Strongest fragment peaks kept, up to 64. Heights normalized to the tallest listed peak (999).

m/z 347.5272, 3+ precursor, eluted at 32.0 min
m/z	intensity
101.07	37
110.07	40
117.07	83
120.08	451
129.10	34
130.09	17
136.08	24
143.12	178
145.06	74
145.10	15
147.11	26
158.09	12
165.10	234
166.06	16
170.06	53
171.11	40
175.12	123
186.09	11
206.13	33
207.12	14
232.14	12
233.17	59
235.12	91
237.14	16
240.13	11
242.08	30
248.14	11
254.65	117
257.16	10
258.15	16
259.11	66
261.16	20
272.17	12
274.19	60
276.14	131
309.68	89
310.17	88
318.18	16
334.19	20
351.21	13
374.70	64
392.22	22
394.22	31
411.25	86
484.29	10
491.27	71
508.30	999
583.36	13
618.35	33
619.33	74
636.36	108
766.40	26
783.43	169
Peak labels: 175.12 y1 +R; 274.19 y2 +V; 411.25 y3 +H; 206.13 y3++; 508.30 y4 +P; 254.65 y4++; 636.36 y5 +Q; 783.43 y6 +F; 392.22 y6++; 145.06 b2 +SG; 258.15 b3 +I; 158.09 y1-NH3; 257.16 y2-NH3; 394.22 y3-NH3; 491.27 y4-NH3; 619.33 y5-NH3; 310.17 y5-NH3++; 766.40 y6-NH3; 240.13 b3-H2O; 117.07 a2; 143.12 int GI-CO; 171.11 int GI; 207.12 int PH-CO; 233.17 int IF-CO; 235.12 int PH; 237.14 int HV; 248.14 int FQ-CO; 261.16 int IF; 276.14 int FQ; 318.18 int GIF; 334.19 int PHV; 101.07 immonium Q; 110.07 immonium H; 120.08 immonium F
Match: SGIFQPHVR - 99%
Formula: C47H73N15O12; Precursor mass error: +3.3 ppm; Species: Cricetulus griseus; Observed mass: 1039.560 Da; Order taken from the database: S1-G2

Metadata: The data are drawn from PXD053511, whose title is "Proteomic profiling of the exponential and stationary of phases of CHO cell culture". The biological source of the sample is Cricetulus griseus. Experimental condition: strain: CHO-K1GS (non-antibody producing); material: cell pellet; medium: CD FortiCHO with 4 mM L-glutamine; treatment: cycloheximide before harvest; dose: 100 µg/ml for 5 min; time: 96 h (exponential phase). Peptides were generated by digestion with trypsin. Spectra from Orbitrap Eclipse, fragmentation method HCD.